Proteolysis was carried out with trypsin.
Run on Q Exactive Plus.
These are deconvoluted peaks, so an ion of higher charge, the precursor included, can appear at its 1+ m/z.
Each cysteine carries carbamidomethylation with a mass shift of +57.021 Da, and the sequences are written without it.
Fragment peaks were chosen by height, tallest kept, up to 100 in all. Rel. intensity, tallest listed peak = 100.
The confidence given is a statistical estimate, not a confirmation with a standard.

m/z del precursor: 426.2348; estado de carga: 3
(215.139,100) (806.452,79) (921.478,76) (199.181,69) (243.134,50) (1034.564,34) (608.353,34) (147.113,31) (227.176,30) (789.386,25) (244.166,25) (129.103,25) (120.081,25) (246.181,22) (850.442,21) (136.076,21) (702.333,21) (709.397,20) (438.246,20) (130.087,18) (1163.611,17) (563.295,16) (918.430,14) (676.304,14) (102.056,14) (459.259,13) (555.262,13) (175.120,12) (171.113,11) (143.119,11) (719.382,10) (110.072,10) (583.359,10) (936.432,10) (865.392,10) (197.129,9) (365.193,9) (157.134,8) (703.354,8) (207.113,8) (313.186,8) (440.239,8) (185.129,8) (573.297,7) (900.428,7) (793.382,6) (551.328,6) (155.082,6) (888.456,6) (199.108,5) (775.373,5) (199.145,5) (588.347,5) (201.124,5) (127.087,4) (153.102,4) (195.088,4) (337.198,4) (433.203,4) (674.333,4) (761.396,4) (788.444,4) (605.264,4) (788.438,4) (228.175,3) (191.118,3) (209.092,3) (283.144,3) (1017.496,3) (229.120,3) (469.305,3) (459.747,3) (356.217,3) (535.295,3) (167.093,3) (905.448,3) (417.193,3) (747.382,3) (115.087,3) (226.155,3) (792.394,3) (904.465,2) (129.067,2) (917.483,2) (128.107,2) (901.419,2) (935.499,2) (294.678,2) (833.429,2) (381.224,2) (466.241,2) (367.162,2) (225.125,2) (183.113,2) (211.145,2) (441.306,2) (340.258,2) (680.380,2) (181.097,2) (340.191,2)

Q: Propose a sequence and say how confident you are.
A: IEIAFDRGEVK
Probability correct: 0.99
Other candidates: none

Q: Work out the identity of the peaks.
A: 215.14 (a2) | 921.48 (y8) | 243.13 (b2) | 1034.56 (y9) | 147.11 (y1) | 129.10 (y1-H2O) | 120.08 (F immonium) | 246.18 (y2) | 850.44 (y7) | 130.09 (y1-NH3) | 1163.61 (y10) | 102.06 (E immonium) | 573.30 (y10-H2O++) | 588.35 (y5) | 356.22 (b3) | 294.68 (y5++) | 225.13 (b2-H2O)

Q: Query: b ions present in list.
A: b2 and b3.